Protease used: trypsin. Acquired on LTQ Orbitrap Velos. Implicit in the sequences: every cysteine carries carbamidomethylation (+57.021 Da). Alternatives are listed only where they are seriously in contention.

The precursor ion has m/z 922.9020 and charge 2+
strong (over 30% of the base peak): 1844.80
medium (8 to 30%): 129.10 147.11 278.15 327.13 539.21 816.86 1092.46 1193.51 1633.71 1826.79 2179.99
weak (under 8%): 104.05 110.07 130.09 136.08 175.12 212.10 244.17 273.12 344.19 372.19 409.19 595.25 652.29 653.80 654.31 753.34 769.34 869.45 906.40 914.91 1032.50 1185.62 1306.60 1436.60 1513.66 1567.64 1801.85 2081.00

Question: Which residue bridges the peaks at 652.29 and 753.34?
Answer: Here the gap is 101.05, a match for threonine (T) with its residue mass of 101.05.

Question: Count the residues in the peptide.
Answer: 16 amino acid residues.

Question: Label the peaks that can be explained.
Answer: y1 (147.11) | y2 (278.15) | y3 (409.19) | y6 (769.34) | y7 (906.40) | y9 (1092.46) | y10 (1193.51) | y11 (1306.60) | y11++ (653.80) | y14++ (816.86) | b5 (539.21) | b6 (652.29) | b7 (753.34) | b13 (1436.60) | y1-H2O (129.10) | y1-NH3 (130.09) | p (1844.80) | int PND (327.13) | M immonium (104.05) | H immonium (110.07)

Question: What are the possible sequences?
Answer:
1. (-17.03)-QTPNDLTGEHSCIMMK - 99%

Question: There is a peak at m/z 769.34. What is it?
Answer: The ion observed at m/z 769.34 is y6. It represents the last 6 residues (SCIMMK), charge 1+.